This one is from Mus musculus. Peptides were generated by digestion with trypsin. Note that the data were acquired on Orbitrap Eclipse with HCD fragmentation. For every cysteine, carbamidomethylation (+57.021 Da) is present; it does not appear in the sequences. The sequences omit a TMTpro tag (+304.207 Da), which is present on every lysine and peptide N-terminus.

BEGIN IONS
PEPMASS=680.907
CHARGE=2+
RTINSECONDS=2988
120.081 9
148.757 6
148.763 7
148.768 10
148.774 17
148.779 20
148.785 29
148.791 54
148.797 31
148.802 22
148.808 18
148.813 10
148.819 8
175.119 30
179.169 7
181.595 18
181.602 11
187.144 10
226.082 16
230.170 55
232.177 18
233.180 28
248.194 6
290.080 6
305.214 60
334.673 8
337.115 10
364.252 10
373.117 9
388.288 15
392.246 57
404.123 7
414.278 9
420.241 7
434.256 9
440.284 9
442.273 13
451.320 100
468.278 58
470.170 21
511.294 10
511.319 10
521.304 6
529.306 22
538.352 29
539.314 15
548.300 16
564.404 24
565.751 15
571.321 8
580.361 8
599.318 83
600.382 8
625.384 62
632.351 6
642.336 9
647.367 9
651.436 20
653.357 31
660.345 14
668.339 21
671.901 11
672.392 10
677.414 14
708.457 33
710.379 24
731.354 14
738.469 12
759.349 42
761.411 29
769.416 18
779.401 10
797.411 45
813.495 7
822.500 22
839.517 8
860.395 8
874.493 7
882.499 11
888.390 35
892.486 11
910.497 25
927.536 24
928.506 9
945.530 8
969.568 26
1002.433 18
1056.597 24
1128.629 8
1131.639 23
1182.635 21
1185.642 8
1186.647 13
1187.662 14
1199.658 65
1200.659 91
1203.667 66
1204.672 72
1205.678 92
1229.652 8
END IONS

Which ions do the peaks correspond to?
451.32: y1
305.21: tag ion
392.25: b1
797.41: b5
708.46: y4
653.36: b3
969.57: y6
910.50: b6
710.38: b4
564.40: y2
822.50: y5
651.44: y3
769.42: a5
539.31: b2
671.90: parent-H2O^2+
892.49: b6-H2O
882.50: a6
511.32: a2
364.25: a1
672.39: parent-NH3^2+
779.40: b5-H2O
120.08: F immonium
521.30: b2-H2O

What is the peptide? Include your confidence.
SFNGSLK
Est. probability: 99%
Other candidates: n/a

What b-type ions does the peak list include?
b1, b2, b3, b4, b5 and b6.

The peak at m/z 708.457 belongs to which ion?
Assignment for m/z 708.457: y4, i.e. the last 4 residues (GSLK), charge 1+.

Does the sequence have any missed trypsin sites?
Missed sites: 0.